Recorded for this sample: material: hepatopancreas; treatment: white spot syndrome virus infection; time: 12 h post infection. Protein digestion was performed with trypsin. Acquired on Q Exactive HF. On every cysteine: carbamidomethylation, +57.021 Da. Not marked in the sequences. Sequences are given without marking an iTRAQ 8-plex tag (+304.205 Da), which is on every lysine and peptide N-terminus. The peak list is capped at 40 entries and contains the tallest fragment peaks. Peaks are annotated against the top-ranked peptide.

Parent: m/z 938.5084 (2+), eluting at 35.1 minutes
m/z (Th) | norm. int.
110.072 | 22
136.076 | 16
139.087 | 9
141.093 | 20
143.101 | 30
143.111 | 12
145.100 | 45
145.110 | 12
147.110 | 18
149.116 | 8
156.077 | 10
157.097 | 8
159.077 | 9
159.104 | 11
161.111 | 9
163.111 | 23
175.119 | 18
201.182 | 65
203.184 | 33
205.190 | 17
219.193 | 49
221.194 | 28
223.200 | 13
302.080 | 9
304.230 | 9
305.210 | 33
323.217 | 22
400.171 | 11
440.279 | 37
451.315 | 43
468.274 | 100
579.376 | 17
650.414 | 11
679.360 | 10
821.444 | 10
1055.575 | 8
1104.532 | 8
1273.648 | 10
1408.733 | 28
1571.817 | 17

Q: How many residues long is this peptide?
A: Its length is 12 residues.

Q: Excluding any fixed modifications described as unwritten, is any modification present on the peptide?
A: None to report.

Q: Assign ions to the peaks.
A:
ion	m/z
y1	451.315
y3	579.376
y4	650.414
y7	1055.575
y11	1408.733
b1	468.274
b3	679.360
b5	821.444
a1	440.279
Y immonium	136.076
intact tag	305.210

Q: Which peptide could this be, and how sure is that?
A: YPNAAFEEAGAK
Match probability: 99%

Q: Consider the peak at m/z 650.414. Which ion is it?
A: Peak m/z 650.414 -> y4: the last 4 residues (AGAK), charge 1+.

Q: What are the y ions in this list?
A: y1, y3, y4, y7 and y11.

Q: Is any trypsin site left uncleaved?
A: No missed sites.

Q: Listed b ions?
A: b1, b3 and b5.